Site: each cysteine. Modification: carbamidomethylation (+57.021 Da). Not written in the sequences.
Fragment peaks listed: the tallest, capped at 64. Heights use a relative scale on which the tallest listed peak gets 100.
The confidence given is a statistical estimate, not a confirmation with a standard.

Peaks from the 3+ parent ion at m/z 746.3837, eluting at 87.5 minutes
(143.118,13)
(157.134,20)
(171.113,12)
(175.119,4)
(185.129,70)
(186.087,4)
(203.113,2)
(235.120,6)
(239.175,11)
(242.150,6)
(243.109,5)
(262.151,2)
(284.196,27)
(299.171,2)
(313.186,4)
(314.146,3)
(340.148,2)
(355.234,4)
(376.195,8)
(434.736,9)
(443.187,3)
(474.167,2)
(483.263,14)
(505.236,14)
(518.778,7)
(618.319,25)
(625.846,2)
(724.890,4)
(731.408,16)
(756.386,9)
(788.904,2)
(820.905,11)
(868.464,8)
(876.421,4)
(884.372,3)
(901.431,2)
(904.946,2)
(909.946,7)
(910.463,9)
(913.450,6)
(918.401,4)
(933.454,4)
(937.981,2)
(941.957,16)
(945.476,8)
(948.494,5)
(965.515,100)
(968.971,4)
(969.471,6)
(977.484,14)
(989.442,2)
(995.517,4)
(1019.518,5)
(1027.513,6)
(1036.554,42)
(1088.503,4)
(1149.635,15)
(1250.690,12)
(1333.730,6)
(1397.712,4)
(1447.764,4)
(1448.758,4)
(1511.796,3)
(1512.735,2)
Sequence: IAVAGGQENM[Oxidation]TLAPHLLENSR
Reliability: high
Calculated monoisotopic mass: 2236.1270 Da
Precursor error: +1.0 ppm
Bond coverage: 18 of 20
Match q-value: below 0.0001
Precursor neutral mass: 2236.129 Da
Residues the ladder does not order: I1-A2, G6-Q7
Peak assignments: y1 at 175.119; y2 at 262.151; y3 at 376.195; y4 at 505.236; y5 at 618.319; y6 at 731.408; y7 at 868.464; y7++ at 434.736; y8 at 965.515; y8++ at 483.263; y9 at 1036.554; y9++ at 518.778; y10 at 1149.635; y11 at 1250.690; y11++ at 625.846; y12 at 1397.712; y13++ at 756.386; y14++ at 820.905; y16++ at 913.450; y17++ at 941.957; y18++ at 977.484; b2 at 185.129; b3 at 284.196; b4 at 355.234; b11 at 1088.503; y8-NH3 at 948.494; y9-NH3 at 1019.518; y12-CH4SO at 1333.730; y13-CH4SO at 1447.764; y14-CH4SO++ at 788.904; y15-NH3++ at 876.421; y17-NH3++ at 933.454; y18-CH4SO++ at 945.476; y18-NH3++ at 968.971; a2 at 157.134; AV-CO internal at 143.118; AV internal at 171.113; GQ internal at 186.087; PH internal at 235.120; AVA internal at 242.150; GGQ internal at 243.109; AVAG internal at 299.171; AGGQ internal at 314.146; y18-NH3++ 13C at 969.471; y13-CH4SO 13C at 1448.758

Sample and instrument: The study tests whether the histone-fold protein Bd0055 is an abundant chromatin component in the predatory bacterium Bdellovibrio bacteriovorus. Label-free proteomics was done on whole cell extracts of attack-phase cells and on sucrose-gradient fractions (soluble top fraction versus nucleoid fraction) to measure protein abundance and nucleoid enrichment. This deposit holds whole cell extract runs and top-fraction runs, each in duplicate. The sample: organism: Bdellovibrio bacteriovorus; material: cells; extract: whole cell extract; method: Q Exactive, HCD, 120 min gradient. Protease: trypsin. Fragment ions were generated by HCD.